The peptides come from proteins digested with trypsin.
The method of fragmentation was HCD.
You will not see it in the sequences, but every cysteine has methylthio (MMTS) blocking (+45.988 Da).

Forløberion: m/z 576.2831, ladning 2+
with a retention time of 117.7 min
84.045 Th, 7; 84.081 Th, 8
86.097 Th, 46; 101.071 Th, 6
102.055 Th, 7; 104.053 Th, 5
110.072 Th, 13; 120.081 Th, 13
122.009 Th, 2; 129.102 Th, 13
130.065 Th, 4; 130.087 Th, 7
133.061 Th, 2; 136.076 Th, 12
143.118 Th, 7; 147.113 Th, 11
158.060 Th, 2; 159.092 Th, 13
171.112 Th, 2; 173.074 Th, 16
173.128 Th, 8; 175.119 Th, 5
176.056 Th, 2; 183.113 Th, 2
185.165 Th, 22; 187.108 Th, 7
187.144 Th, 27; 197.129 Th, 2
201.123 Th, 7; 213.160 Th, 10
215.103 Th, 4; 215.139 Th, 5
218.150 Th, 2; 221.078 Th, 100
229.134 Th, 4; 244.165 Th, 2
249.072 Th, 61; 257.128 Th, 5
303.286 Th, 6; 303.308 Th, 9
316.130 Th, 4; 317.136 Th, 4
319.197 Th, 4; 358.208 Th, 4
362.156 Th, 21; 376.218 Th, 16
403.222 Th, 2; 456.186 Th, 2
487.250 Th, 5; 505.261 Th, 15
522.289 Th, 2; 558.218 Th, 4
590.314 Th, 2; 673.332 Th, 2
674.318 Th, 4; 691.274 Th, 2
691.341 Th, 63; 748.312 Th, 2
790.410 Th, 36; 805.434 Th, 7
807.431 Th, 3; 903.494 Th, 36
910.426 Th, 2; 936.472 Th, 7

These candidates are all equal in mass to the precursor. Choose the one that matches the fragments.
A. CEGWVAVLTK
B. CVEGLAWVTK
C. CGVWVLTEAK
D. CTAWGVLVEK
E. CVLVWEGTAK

The answer is E. How many b and y ions match? 1 for A, 3 for B, 2 for C, 1 for D and 10 for E.

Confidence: 0.99
Fragment matches: 221.08 a2+, 691.34 y6+, 249.07 b2+, 86.10 imm L/I, 790.41 y7+, 903.49 y8+, 185.17 int VL-CO, 362.16 b3+, 376.22 y4+, 505.26 y5+, 129.10 y1-H2O+, 159.09 imm W, 147.11 y1+, 213.16 int VL, 84.08 imm K-NH3, 130.09 y1-NH3+, 201.12 y2-NH3+, 84.05 imm E-H2O, 102.06 imm E, 487.25 y5-H2O+, 319.20 y3+, 358.21 y4-H2O+, 316.13 int WE, 674.32 y6-NH3+, 122.01 a1+, 218.15 y2+, 673.33 y6-H2O+